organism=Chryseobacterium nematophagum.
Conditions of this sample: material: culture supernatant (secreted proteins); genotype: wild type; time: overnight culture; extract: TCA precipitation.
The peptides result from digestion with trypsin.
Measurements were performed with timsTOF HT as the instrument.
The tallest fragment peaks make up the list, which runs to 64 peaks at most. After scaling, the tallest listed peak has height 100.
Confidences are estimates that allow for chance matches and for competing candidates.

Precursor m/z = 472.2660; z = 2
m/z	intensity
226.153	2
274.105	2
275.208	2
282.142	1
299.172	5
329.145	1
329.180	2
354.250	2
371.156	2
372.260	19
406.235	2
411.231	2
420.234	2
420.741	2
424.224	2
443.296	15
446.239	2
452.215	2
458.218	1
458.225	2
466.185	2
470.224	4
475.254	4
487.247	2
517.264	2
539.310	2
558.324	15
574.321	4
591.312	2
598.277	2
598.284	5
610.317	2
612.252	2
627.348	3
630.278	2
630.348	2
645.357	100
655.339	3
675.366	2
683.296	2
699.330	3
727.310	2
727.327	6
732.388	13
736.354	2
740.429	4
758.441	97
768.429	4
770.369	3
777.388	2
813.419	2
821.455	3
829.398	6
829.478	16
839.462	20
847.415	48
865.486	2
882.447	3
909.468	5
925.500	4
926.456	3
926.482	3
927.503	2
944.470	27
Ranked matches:
#1 NALSN[+0.9840]APKK [secure]
Mods: deamidation on N5
Chemical formula: C40H70N12O14
Calculated monoisotopic mass: 942.5134 Da
Precursor mass error: +4.2 ppm
Explained intensity: 56%
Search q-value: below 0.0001
Precursor neutral mass: 942.517 Da
Fragment matches:
226.153	2	int PK
274.105	2	int SN[+0.9840]A
275.208	2	y2+
282.142	1	b3-NH3+
299.172	5	b3+
329.145	1	?
329.180	2	?
354.250	2	y3-H2O+
371.156	2	int SN[+0.9840]AP
372.260	19	y3+
406.235	2	y8-H2O++
411.231	2	?
420.234	2	?
420.741	2	?
424.224	2	?
443.296	15	y4+
446.239	2	?
452.215	2	?
458.218	1	?
458.225	2	?
466.185	2	?
470.224	4	?
475.254	4	?
487.247	2	?
517.264	2	?
539.310	2	?
558.324	15	y5+
574.321	4	?
591.312	2	?
598.277	2	?
598.284	5	?
610.317	2	?
612.252	2	?
627.348	3	y6-H2O+
630.278	2	?
630.348	2	?
645.357	100	y6+
655.339	3	?
675.366	2	?
683.296	2	?
699.330	3	?
727.310	2	?
727.327	6	?
732.388	13	?
736.354	2	?
740.429	4	y7-H2O+
758.441	97	y7+
768.429	4	?
770.369	3	?
777.388	2	?
813.419	2	?
821.455	3	?
829.398	6	?
829.478	16	y8+
839.462	20	?
847.415	48	?
865.486	2	?
882.447	3	?
909.468	5	?
925.500	4	?
926.456	3	?
926.482	3	?
927.503	2	?
944.470	27	?